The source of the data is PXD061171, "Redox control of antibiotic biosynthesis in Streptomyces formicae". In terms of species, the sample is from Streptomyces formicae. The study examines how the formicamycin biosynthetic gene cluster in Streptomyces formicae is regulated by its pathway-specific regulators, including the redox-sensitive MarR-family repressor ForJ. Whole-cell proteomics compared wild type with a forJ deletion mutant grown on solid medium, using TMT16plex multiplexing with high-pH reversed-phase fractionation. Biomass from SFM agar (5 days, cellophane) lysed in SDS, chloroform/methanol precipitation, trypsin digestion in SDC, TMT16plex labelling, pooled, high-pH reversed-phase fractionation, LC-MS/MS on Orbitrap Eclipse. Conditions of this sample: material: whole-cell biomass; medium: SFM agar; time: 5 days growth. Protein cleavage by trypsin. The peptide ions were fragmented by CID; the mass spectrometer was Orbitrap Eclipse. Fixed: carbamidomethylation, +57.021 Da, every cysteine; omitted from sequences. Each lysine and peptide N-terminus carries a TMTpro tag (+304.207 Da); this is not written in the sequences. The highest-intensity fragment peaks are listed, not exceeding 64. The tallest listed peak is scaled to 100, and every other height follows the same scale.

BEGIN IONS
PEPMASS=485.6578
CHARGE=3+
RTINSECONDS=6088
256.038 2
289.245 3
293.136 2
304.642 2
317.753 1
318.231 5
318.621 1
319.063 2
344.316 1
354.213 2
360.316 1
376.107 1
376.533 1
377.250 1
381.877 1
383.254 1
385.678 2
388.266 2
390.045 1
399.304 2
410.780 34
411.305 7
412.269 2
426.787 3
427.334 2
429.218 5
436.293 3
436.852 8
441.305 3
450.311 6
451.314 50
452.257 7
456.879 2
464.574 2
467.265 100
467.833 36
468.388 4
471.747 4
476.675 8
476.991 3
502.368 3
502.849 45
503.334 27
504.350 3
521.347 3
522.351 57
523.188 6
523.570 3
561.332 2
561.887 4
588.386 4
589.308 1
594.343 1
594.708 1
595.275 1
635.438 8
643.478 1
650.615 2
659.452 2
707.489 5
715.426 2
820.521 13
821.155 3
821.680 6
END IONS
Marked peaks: y1 (451.31); y2 (522.35); y3 (635.44); y3^2+ (318.23); b5 (820.52); y2-18 (504.35)
Peptide candidates:
1) FLAALIAK, probability 90%
PTMs: only the fixed ones; Formula: C58[13C]14H121N11[15N]4O15; Precursor mass error: -0.1 ppm; Bond coverage: 3 of 7; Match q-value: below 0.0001; Protein: Cell envelope-associated transcriptional attenuator LytR-CpsA-Psr (KY5_3211, A0A291Q961); Species: Streptomyces formicae; Neutral mass: 1453.952 Da